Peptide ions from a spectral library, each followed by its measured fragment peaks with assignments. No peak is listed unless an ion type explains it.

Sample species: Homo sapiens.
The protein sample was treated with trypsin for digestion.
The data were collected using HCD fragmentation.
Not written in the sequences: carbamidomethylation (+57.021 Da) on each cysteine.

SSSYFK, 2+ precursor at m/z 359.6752
    544.2783   100% (y4)
    147.0768   78% (a2)
    294.1820   75% (y2)
    631.3104   53% (y5)
    175.0719   42% (b2)
    147.1132   30% (y1)
    457.2475   26% (y3)
    251.1032   22% (int SY)
    129.1027   22% (y1-H2O)
    223.1082   18% (int SY-CO)
    120.0813   18% (imm F)
    130.0867   15% (y1-NH3)
    136.0761   14% (imm Y)
    157.0612   12% (b2-H2O)
    276.1713   11% (y2-H2O)
    320.1250   11% (int SSY-H2O)
    613.2997   10% (y5-H2O)
    244.0937   7% (b3-H2O)
    338.1346   7% (int SSY)
    263.6372   6% (y4-H2O++)
    283.1447   6% (int YF-CO)
    350.6693   5% (prec-H2O++)
    526.2690   5% (y4-H2O)
    398.1702   5% (int SYF)
    311.1389   2% (int YF)
    316.1574   2% (y5++)
    233.0926   2% (int SY-H2O)
    380.1609   2% (int SYF-H2O)
    307.1527   2% (y5-H2O++)
Posterior probability: 0.99

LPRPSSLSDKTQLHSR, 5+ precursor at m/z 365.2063
    525.2803   100% (int PRPSS)
    536.2827   88% (y9++)
    741.4023   61% (y6)
    399.2115   54% (y3)
    640.3550   39% (y5)
    435.2527   38% (y7++)
    262.1519   38% (y2)
    254.1620   36% (int PR)
    512.2963   36% (y4)
    638.3651   26% (b6)
    492.7664   22% (y8++)
    527.2789   20% (y9-H2O++)
    175.1196   14% (y1)
    357.8578   14% (y9+++)
    438.2474   14% (int PRPS)
    110.0720   13% (imm H)
    610.3709   13% (a6)
    592.8259   10% (y10++)
    723.3922   10% (y6-H2O)
    371.2074   10% (y6++)
    200.1090   8% (y3++)
    495.2697   8% (y4-NH3)
    426.7419   8% (y7-NH3++)
    319.6854   8% (b6++)
    679.8582   7% (y12++)
    623.3295   7% (y5-NH3)
    244.1279   7% (int DK)
    432.2094   6% (int SDKT)
    230.1142   6% (int TQ)
    331.1603   6% (int SDK)
    395.8868   5% (y10+++ isotope)
    395.5510   5% (y10+++)
    869.4949   5% (y7)
    426.2448   5% (y7-H2O++)
    313.1494   5% (int SDK-H2O)
    636.3405   5% (y11++)
    484.2577   4% (y8-NH3++)
    362.1992   4% (y6-H2O++)
    483.7611   4% (y8-H2O++)
    622.3421   4% (y5-H2O)
    312.1698   4% (y5-NH3++)
    256.6511   4% (y4++)
    486.2592   4% (y13+++ isotope)
    328.8460   4% (y8+++)
    382.1880   3% (y3-NH3)
    203.0667   3% (int SD)
    537.9589   3% (y14+++)
    480.2579   3% (int TQLH)
    310.6797   3% (b6-H2O++)
    202.1195   3% (int TQ-CO)
    477.2582   3% (b9++)
    620.3520   3% (b6-H2O)
    485.9270   3% (y13+++)
Posterior probability: 0.99

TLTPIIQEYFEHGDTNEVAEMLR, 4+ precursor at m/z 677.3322
    619.3239   100% (y5)
    187.1445   48% (a2)
    215.1395   35% (b2)
    548.2867   28% (y4)
    183.1496   21% (int PI-CO)
    419.2441   19% (y3)
    718.3923   18% (y6)
    211.1445   16% (int PI)
    316.1872   13% (b3)
    175.1193   12% (y1)
    102.0556   12% (imm E)
    101.0716   9% (imm Q)
    120.0813   9% (imm F)
    136.0760   7% (imm Y)
    1091.0006   6% (y18++)
    312.1925   6% (int LTP)
    324.2286   6% (int PII)
    201.0874   5% (int AE)
    1234.5747   5% (y11)
    526.3242   5% (b5)
    1025.9479   5% (y17-NH3++)
    171.1131   5% (int VA)
    242.1500   5% (int IQ)
    288.2040   5% (y2)
    110.0719   4% (imm H)
    905.9075   4% (y15++)
    970.4305   4% (y16++)
    847.4361   4% (y7)
    425.2774   4% (int LTPI)
    686.3210   4% (y12++)
    199.1081   3% (int TP)
    143.1181   3% (int VA-CO)
    173.0926   3% (int AE-CO)
    271.1777   3% (y2-NH3)
    986.4626   3% (b17-NH3++)
    294.1821   3% (int LTP-H2O)
    158.0929   3% (y1-NH3)
    332.1280   3% (int AEM)
    508.3148   3% (b5-H2O)
    452.2876   2% (int PIIQ)
    402.2180   2% (y3-NH3)
    621.3976   2% (b6-H2O)
    530.2739   2% (y4-H2O)
    258.1095   2% (int QE)
    1034.4574   2% (y17++)
    985.9589   2% (b17-H2O++)
    797.7168   2% (y20+++)
    581.3297   2% (int PIIQE)
Posterior probability: 0.99